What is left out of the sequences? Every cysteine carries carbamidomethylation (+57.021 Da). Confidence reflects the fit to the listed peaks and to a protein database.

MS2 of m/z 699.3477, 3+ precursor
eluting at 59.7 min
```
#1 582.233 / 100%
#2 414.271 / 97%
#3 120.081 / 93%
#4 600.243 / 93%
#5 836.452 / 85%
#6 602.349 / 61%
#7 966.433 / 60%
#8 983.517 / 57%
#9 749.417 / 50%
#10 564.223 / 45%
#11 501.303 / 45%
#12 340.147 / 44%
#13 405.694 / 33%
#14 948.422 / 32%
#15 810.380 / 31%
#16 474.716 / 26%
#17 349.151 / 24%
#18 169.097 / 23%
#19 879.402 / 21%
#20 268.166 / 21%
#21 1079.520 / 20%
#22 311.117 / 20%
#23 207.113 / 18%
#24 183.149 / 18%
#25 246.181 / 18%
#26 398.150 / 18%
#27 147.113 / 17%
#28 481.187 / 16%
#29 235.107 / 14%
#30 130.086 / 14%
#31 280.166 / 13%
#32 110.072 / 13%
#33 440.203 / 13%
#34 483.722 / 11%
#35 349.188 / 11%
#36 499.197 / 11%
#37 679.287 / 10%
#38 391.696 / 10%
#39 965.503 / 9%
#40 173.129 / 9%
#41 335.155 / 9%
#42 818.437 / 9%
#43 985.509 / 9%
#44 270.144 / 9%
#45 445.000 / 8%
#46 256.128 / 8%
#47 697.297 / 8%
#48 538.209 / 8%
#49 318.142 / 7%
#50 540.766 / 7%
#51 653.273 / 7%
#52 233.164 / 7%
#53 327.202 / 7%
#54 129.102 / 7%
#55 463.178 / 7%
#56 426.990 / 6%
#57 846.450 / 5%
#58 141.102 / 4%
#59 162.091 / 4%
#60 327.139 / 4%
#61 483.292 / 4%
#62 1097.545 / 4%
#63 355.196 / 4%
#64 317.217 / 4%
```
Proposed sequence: (+42.01)-MHSTTP(+15.99)ISSLFSFTSPAVK
Match confidence: 99%
Mods: acetylation on the N-terminus and oxidation on P6
Precursor mass error: -4.0 ppm
Cleavages seen: 13 of 18
From protein: Mothers against decapentaplegic homolog 9 (SMAD9, O15198)
Ions assigned:
```
#1 582.233 / 100% (b5-18)
#2 414.271 / 97% (y4)
#3 120.081 / 93% (immonium F)
#4 600.243 / 93% (b5)
#5 836.452 / 85% (y8)
#6 602.349 / 61% (y6)
#7 966.433 / 60% (unassigned)
#8 983.517 / 57% (y9)
#9 749.417 / 50% (y7)
#10 564.223 / 45% (unassigned)
#11 501.303 / 45% (y5)
#12 340.147 / 44% (unassigned)
#13 405.694 / 33% (unassigned)
#14 948.422 / 32% (unassigned)
#15 810.380 / 31% (unassigned)
#16 474.716 / 26% (unassigned)
#17 349.151 / 24% (unassigned)
#18 169.097 / 23% (int. PA)
#19 879.402 / 21% (unassigned)
#20 268.166 / 21% (int. PAV)
#21 1079.520 / 20% (unassigned)
#22 311.117 / 20% (b2)
#23 207.113 / 18% (int. FS-28)
#24 183.149 / 18% (unassigned)
#25 246.181 / 18% (y2)
#26 398.150 / 18% (b3)
#27 147.113 / 17% (y1)
#28 481.187 / 16% (b4-18)
#29 235.107 / 14% (int. FS)
#30 130.086 / 14% (y1-17)
#31 280.166 / 13% (unassigned)
#32 110.072 / 13% (immonium H)
#33 440.203 / 13% (unassigned)
#34 483.722 / 11% (unassigned)
#35 349.188 / 11% (unassigned)
#36 499.197 / 11% (b4)
#37 679.287 / 10% (unassigned)
#38 391.696 / 10% (unassigned)
#39 965.503 / 9% (y9-18)
#40 173.129 / 9% (unassigned)
#41 335.155 / 9% (unassigned)
#42 818.437 / 9% (y8-18)
#43 985.509 / 9% (unassigned)
#44 270.144 / 9% (unassigned)
#45 445.000 / 8% (unassigned)
#46 256.128 / 8% (int. SPA)
#47 697.297 / 8% (unassigned)
#48 538.209 / 8% (unassigned)
#49 318.142 / 7% (unassigned)
#50 540.766 / 7% (unassigned)
#51 653.273 / 7% (unassigned)
#52 233.164 / 7% (unassigned)
#53 327.202 / 7% (unassigned)
#54 129.102 / 7% (y1-18)
#55 463.178 / 7% (unassigned)
#56 426.990 / 6% (unassigned)
#57 846.450 / 5% (unassigned)
#58 141.102 / 4% (int. PA-28)
#59 162.091 / 4% (unassigned)
#60 327.139 / 4% (unassigned)
#61 483.292 / 4% (y5-18)
#62 1097.545 / 4% (unassigned)
#63 355.196 / 4% (int. SPAV)
#64 317.217 / 4% (y3)
```

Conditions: Sample from Homo sapiens. Proteolysis was carried out with trypsin. Method used for fragmentation: HCD.